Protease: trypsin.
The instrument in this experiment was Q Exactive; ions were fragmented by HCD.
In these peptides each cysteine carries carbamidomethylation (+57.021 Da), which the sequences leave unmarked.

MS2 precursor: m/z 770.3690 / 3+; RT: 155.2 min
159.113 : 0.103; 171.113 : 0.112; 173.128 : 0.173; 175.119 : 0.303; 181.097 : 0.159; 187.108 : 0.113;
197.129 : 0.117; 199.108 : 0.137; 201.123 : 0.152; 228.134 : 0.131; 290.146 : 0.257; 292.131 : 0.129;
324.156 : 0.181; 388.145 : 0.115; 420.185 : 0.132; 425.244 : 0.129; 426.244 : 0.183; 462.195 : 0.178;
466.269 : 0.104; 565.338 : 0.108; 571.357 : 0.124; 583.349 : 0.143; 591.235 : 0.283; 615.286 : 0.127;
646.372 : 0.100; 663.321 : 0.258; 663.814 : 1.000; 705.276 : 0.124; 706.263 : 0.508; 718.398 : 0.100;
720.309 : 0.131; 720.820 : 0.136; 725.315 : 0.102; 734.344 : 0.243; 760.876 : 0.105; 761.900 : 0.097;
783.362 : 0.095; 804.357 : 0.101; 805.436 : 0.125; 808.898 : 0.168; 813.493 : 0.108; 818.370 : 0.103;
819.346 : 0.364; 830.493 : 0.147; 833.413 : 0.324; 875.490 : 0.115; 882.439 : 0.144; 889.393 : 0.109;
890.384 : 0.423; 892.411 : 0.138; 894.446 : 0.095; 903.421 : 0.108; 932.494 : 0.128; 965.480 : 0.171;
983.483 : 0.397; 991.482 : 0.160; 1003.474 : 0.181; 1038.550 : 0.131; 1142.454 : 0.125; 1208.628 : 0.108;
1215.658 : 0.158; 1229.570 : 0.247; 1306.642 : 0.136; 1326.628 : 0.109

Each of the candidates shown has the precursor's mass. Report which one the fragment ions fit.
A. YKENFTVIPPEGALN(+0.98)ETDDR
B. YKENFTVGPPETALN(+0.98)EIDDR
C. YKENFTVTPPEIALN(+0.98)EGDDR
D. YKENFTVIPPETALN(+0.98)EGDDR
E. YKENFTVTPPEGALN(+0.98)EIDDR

(C)
The b and y ion matches total 4 for A, 5 for B, 16 for C, 9 for D and 12 for E.

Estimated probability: 98%
Peak annotations: 663.814 -> y12^2+ | 706.263 -> y6 | 890.384 -> y8 | 983.483 -> b8 | 819.346 -> y7 | 175.119 -> y1 | 591.235 -> y5 | 290.146 -> y2 | 1229.570 -> y11 | 324.156 -> internal-PPE | 1003.474 -> y9 | 462.195 -> y4 | 173.128 -> internal-TV-28 | 965.480 -> b8-18 | 181.097 -> internal-TP-18 | 201.123 -> internal-TV | 882.439 -> b7 | 199.108 -> internal-TP | 1306.642 -> b11 | 615.286 -> y11^2+ | 388.145 -> y3-17 | 171.113 -> internal-TP-28 | 1326.628 -> y12 | 783.362 -> b6